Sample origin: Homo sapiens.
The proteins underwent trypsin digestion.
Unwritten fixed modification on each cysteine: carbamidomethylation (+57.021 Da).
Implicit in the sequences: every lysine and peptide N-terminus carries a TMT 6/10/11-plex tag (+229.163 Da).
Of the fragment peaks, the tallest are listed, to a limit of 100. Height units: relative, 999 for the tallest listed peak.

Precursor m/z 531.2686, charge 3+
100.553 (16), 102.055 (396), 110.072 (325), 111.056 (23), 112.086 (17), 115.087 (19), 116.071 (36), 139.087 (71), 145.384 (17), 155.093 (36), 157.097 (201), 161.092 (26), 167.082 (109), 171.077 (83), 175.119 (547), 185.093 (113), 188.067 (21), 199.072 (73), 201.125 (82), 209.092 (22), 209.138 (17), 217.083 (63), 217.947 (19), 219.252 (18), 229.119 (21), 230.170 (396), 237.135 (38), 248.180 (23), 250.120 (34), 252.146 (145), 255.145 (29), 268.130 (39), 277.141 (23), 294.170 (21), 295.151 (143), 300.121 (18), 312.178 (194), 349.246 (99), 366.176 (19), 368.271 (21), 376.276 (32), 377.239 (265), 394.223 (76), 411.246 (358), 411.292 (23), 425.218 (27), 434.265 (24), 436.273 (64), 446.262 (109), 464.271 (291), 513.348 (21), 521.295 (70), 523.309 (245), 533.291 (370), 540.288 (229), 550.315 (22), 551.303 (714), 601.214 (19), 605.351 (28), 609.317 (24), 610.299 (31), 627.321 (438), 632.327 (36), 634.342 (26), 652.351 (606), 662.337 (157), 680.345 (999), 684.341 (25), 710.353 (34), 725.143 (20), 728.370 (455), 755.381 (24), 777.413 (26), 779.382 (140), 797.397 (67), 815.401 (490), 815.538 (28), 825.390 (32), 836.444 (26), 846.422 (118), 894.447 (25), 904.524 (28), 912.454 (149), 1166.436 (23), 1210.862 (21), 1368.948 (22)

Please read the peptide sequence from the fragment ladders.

The precursor, m/z 531.2686 with charge state 3+, has neutral mass 1590.784 Da.

y ladder as read from the C-terminus, with water plus a proton (19.018) as the base:
y1 175.119: +156.101 = R
y2 312.178: +137.059 = H
y3 411.246: +99.068 = V
y4 540.288: +129.042 = E
y5 627.321: +87.033 = S
y6 728.370: +101.049 = T
y7 815.401: +87.031 = S
y8 912.454: +97.053 = P
Interval from the last y ion to the full peptide (MH+): 679.34 = an unassigned stretch

b series (read from the N-terminus; start 1.007, a proton):
b1 377.239: +376.232 = F with the terminal +229.16
b2 464.271: +87.032 = S
b3 551.303: +87.032 = S
b4 680.345: +129.042 = E

matched_peptide = FSSEPSTSEVHR; calculated_mass = 1590.784 Da.

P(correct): 99%
Peaks accounted for: {"E immonium": 102.055, "H immonium": 110.072, "R-NH3 immonium": 112.086, "int. PS-CO": 157.097, "int. PS-H2O": 167.082, "y1": 175.119, "int. PS": 185.093, "int. SE-H2O": 199.072, "int. EV-CO": 201.125, "int. VH-CO": 209.138, "int. SE": 217.083, "int. EV": 229.119, "cleaved tag": 230.170, "int. VH": 237.135, "y2-NH3": 295.151, "y2": 312.178, "a1": 349.246, "int. EVH": 366.176, "b1": 377.239, "y3-NH3": 394.223, "y3": 411.246, "a2": 436.273, "b2-H2O": 446.262, "b2": 464.271, "a3": 523.309, "b3-H2O": 533.291, "y4": 540.288, "b3": 551.303, "y5-H2O": 609.317, "y5-NH3": 610.299, "y5": 627.321, "a4": 652.351, "b4-H2O": 662.337, "b4": 680.345, "y6-H2O": 710.353, "y6": 728.370, "y7-H2O": 797.397, "y7": 815.401, "b6-H2O": 846.422, "y8-H2O": 894.447, "y8": 912.454}